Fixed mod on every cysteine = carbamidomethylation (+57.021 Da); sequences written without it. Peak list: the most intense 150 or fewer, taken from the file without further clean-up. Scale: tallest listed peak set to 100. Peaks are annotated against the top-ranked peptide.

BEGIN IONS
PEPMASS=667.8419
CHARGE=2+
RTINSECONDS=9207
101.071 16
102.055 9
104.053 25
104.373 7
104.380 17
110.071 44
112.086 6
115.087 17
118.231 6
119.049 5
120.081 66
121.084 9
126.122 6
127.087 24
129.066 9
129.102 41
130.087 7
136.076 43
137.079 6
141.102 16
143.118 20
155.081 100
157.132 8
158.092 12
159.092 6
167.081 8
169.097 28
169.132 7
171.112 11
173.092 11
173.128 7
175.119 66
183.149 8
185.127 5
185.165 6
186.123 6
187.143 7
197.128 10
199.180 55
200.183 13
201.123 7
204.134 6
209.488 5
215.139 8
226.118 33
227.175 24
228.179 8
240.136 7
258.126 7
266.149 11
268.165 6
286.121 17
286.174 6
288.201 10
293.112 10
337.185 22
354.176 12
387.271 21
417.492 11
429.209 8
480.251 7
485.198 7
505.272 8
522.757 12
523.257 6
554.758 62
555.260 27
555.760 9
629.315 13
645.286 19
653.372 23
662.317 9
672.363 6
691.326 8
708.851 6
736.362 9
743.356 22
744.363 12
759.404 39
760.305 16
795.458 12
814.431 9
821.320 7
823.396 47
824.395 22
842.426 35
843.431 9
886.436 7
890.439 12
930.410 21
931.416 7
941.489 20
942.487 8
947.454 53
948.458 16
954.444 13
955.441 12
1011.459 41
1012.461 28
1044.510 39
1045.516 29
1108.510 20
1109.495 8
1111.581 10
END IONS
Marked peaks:
- y1+, 175.119
- y2+, 288.201
- y3+, 387.271
- y6+, 736.362
- y7+, 823.396
- y8+, 954.444
- y9+, 1011.459
- y10+, 1108.510
- y10++, 554.758
- b2+, 227.175
- y1-NH3+, 158.092
- y6-CH4SO+, 672.363
- y8-CH4SO+, 890.439
- y9-CH4SO+, 947.454
- y10-CH4SO+, 1044.510
- y10-CH4SO++, 522.757
- b9-H2O+, 930.410
- a2+, 199.180
- internal-LPG, 268.165
- internal-PGM, 286.121
- M immonium, 104.053
- R-NH3 immonium, 112.086
- a2+ iso1, 200.183
- b2+ iso1, 228.179
- y10-CH4SO++ iso1, 523.257
- y10++ iso1, 555.260
- y10++ iso2, 555.760
- y7+ iso1, 824.395
- b9-H2O+ iso1, 931.416
- y9-CH4SO+ iso1, 948.458
- y8+ iso1, 955.441
- y9+ iso1, 1012.461
- y10-CH4SO+ iso1, 1045.516
ID: LLPGMSSM[Oxidation]DVLR - 0.99
Monoisotopic mass: 1333.6734 Da; Precursor mass error: -3.1 ppm; Explained intensity: 41%; Protein: Anthranilate synthase component 1 (trpE, A0ABR4RLE2); Position in protein: 392-403; Organism: Bordetella bronchiseptica; Precursor neutral mass: 1333.669 Da; Residues the ladder does not order: S7-D9

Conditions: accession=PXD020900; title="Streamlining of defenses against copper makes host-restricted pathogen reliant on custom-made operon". Organism: Bordetella bronchiseptica. The sample: material: cells; medium: Stainer-Scholte medium. Proteolysis was carried out with trypsin. Recorded on Q Exactive.